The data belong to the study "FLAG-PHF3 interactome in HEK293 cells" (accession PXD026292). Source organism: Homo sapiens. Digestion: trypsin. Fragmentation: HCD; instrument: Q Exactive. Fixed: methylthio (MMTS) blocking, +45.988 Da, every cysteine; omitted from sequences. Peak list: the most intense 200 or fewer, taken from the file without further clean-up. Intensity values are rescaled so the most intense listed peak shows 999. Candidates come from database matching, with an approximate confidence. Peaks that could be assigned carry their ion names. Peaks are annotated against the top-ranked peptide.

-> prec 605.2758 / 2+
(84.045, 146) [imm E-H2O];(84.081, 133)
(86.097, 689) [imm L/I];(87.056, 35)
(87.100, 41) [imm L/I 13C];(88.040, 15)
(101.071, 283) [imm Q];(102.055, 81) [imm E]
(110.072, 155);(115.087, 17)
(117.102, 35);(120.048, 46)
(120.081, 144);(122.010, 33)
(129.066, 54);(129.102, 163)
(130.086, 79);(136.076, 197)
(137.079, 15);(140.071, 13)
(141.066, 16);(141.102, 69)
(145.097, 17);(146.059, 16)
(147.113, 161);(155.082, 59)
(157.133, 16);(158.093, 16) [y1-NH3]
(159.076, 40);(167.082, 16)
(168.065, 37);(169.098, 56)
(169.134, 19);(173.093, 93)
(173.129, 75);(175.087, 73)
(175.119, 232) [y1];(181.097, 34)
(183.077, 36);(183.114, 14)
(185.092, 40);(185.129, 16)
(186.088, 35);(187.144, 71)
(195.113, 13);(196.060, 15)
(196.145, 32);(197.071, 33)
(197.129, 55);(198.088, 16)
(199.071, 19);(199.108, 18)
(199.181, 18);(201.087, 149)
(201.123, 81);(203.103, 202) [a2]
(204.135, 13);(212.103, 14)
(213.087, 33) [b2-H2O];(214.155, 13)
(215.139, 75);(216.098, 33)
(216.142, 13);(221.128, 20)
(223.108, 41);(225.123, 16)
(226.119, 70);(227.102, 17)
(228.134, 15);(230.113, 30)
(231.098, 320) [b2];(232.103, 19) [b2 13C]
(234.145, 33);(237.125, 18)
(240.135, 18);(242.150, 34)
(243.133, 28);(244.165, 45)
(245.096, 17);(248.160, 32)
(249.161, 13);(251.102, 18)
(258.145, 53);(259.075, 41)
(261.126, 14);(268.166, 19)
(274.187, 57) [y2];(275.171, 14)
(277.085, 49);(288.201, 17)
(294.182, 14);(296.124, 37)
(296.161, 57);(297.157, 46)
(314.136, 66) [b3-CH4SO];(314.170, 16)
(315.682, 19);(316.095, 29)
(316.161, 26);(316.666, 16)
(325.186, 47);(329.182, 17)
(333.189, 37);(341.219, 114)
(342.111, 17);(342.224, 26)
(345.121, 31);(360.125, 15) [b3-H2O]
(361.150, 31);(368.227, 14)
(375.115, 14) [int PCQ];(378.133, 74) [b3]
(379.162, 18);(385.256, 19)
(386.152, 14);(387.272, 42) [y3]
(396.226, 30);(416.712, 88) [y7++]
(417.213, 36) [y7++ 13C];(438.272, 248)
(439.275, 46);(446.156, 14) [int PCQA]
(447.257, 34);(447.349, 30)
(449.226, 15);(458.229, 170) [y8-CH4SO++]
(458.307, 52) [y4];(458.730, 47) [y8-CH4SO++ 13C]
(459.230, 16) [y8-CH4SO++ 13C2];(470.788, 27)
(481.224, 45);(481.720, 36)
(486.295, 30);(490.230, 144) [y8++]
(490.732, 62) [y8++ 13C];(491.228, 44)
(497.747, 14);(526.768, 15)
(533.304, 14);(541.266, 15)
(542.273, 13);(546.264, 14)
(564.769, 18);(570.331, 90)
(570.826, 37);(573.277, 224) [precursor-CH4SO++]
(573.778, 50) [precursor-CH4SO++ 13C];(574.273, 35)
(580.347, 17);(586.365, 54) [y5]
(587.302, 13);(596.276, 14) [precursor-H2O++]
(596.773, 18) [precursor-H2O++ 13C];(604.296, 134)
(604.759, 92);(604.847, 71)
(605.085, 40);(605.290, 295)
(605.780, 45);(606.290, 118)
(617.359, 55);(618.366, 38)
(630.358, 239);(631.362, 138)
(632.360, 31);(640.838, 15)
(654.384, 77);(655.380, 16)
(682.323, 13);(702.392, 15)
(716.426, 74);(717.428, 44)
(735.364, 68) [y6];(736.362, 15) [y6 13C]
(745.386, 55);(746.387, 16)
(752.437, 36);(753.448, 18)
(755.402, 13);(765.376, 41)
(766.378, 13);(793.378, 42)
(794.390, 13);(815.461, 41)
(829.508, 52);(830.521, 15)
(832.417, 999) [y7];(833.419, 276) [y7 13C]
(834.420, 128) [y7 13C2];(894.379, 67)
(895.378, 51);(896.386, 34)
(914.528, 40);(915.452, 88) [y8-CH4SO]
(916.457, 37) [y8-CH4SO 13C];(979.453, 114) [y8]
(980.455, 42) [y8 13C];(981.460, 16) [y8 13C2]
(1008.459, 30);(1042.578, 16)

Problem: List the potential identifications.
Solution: TEM[+15.9949]PCQALVR (near certain)

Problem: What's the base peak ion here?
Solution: The signal at m/z 832.417 corresponds to y7, namely the last 7 residues (PCQALVR), charge 1+.

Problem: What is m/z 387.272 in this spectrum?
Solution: It is y3 at m/z 387.272: the last 3 residues (LVR), charge 1+.

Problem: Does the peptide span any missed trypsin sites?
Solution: No missed cleavages.